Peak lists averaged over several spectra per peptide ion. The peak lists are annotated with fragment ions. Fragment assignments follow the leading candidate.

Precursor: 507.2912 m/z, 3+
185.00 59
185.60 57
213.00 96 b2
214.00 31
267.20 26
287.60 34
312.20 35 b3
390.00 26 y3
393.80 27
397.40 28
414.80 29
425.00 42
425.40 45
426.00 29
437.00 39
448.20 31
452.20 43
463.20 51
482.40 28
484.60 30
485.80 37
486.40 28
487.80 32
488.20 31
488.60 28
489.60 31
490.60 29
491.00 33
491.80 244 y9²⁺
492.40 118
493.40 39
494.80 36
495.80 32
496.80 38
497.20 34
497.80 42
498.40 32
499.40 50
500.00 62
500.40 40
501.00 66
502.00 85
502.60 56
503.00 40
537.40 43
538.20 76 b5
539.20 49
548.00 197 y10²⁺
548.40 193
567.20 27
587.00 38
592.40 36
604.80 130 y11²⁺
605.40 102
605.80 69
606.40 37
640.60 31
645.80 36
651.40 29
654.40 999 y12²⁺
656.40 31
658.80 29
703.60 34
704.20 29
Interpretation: LVVLIGPHVSDQSR
Est. probability: 99%
Next best: nothing close
Bonds covered: 5 of 13

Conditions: Sample organism: Danio rerio. MS2 fragmentation method: CID. Fragment masses are of low resolution, good to about 0.5 m/z.